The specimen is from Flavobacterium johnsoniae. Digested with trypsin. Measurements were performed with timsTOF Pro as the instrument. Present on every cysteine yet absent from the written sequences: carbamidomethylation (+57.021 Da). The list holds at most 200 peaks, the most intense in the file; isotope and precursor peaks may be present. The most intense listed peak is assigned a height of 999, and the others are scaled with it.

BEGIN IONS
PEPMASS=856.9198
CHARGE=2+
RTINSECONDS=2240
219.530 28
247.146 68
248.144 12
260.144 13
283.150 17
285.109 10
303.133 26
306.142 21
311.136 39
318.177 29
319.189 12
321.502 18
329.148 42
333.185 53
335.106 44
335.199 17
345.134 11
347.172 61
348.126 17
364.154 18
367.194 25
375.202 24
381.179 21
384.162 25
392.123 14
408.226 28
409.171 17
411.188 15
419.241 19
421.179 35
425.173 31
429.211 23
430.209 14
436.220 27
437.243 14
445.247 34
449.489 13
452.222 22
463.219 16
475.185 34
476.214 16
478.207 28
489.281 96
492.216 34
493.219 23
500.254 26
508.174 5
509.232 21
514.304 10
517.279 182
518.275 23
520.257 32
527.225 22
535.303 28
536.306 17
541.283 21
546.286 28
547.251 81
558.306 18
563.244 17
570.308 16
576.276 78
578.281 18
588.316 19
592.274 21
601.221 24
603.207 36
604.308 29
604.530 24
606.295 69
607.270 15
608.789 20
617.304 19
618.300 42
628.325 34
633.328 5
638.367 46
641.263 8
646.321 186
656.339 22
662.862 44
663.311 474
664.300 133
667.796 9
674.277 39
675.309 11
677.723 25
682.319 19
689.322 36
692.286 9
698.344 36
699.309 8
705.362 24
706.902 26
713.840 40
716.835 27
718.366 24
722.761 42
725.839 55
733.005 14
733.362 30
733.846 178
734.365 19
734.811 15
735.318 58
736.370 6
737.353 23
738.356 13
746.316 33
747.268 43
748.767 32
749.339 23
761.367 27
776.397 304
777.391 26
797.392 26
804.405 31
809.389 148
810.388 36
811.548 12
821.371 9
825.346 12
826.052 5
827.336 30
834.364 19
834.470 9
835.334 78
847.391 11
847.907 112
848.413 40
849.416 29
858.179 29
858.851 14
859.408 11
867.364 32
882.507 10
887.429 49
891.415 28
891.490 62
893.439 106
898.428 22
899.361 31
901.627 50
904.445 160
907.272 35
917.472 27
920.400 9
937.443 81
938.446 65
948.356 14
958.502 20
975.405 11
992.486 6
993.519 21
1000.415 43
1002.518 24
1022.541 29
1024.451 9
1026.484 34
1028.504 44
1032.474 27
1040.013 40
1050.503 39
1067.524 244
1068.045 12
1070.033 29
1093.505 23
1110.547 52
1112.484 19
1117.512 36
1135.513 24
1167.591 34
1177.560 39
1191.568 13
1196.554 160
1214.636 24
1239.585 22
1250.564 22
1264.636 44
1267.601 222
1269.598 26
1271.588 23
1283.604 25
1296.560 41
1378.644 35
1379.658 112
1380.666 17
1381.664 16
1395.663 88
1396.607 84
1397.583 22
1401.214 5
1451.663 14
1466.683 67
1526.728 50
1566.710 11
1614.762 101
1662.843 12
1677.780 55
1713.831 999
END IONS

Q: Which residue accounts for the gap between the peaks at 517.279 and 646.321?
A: Gap 129.042: glutamate (E), residue mass 129.043.

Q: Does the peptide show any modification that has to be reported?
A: No.

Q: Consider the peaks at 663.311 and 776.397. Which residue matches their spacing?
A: It works out to 113.086, which fits leucine or isoleucine (L/I) (residue mass 113.084).

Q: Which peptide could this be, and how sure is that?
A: VFAQAEYQISENWK
Probability correct: 99%

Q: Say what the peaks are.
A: 247.146 b2, 311.136 int(QAE-H2O), 318.177 b3, 329.148 int(QAE), 347.172 int(FAQ), 364.154 int(AEY), 429.211 b4-NH3, 430.209 y3-NH3, 489.281 a5, 500.254 b5-NH3, 517.279 b5, 576.276 y4, 646.321 b6, 663.311 y5, 689.322 y11-H2O++, 698.344 y11++, 733.846 y12++, 776.397 y6, 809.389 b7, 810.388 b7 13C, 847.907 prec-H2O++, 848.413 prec-H2O++ 13C, 887.429 y7-NH3, 904.445 y7, 920.400 b8-NH3, 937.443 b8, 938.446 b8 13C, 1050.503 y8-NH3, 1067.524 y8, 1196.554 y9, 1250.564 y10-NH3, 1267.601 y10, 1378.644 y11-NH3, 1395.663 y11, 1466.683 y12, 1566.710 b13

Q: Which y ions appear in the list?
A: y4, y5, y6, y7, y8, y9, y10, y11 and y12.